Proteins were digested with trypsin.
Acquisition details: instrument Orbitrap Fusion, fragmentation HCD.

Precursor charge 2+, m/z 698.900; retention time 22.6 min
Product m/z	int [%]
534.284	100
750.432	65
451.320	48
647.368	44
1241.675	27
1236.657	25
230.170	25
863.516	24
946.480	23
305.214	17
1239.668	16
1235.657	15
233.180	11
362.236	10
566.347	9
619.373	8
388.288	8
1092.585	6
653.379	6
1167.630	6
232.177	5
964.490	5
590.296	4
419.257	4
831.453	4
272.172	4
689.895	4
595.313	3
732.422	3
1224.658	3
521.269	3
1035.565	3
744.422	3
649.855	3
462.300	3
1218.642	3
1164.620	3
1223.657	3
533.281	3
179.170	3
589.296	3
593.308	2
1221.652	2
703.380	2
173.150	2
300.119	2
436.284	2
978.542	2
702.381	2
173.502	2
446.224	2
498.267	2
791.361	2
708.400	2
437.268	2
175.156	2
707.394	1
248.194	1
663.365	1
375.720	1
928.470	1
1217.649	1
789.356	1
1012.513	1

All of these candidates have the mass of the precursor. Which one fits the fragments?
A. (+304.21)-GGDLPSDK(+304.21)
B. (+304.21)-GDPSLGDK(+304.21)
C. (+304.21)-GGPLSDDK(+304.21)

Choice A ((+304.21)-GGDLPSDK(+304.21)). b and y ions matched: 15 for A, 6 for B and 8 for C.

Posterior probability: 0.99
Fragment assignments:
300.119	internal PSD
305.214	tag ion
362.236	b1
375.720	y4 2+
419.257	b2
451.320	y1
534.284	b3
566.347	y2
619.373	a4
647.368	b4
653.379	y3
689.895	prec-H2O 2+
732.422	y4-H2O
744.422	b5
750.432	y4
831.453	b6
863.516	y5
928.470	b7-H2O
946.480	b7
978.542	y6
1035.565	y7